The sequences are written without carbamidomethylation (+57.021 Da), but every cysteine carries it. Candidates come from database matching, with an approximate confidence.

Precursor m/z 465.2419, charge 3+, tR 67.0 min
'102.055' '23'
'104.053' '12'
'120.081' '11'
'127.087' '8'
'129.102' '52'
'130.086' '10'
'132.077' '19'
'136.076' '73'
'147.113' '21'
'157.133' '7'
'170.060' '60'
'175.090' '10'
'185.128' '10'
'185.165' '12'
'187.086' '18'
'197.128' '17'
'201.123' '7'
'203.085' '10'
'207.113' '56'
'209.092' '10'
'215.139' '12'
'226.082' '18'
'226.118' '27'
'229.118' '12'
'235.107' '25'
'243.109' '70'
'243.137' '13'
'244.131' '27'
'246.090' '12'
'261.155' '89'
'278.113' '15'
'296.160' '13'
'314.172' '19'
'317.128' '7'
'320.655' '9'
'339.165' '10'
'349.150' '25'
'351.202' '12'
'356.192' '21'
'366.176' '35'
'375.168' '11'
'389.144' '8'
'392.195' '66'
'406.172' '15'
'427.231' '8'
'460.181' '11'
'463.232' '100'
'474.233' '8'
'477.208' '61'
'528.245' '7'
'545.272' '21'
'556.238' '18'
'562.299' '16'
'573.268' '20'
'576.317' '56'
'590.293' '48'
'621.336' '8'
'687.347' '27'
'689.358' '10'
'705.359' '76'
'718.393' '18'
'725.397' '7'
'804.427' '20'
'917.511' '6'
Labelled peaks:
- 463.23: y4
- 261.16: y2
- 705.36: y6
- 136.08: imm(Y)
- 243.11: internal NQ
- 392.20: y3
- 477.21: b4
- 576.32: y5
- 207.11: a2
- 129.10: y1-H2O
- 590.29: b5
- 687.35: y6-H2O
- 244.13: y2-NH3
- 235.11: b2
- 349.15: b3
- 102.06: imm(E)
- 147.11: y1
- 356.19: internal NQL
- 804.43: y7
- 573.27: b5-NH3
- 314.17: internal ELA
- 562.30: a5
- 406.17: internal YNQ
- 278.11: internal YN
- 296.16: internal ELA-H2O
- 229.12: internal VE
- 246.09: internal MN
- 104.05: imm(M)
- 460.18: b4-NH3
- 375.17: y3-NH3
- 175.09: internal AM-CO
- 203.09: internal AM
- 130.09: y1-NH3
- 689.36: b6
- 185.13: internal LA
- 317.13: internal AMN
- 201.12: internal VE-CO
- 157.13: internal LA-CO
- 917.51: y8
ID: AYNQLVELAMNK - 99%
PTMs: none; Calculated monoisotopic mass: 1392.7071 Da; Intensity explained: 75%; Source protein: Putative tetratricopeptide repeat domain protein (PBR_1916, D8DZ11); Protein positions: 53-64; Taxon: Segatella baroniae; Neutral mass: 1392.704 Da

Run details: organism=Segatella baroniae B14. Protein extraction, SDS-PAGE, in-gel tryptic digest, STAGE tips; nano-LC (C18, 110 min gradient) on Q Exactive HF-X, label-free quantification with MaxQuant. Recorded for this sample: strain: B14; material: cells; medium: M2-B. Digest: trypsin. Fragmentation was done with HCD.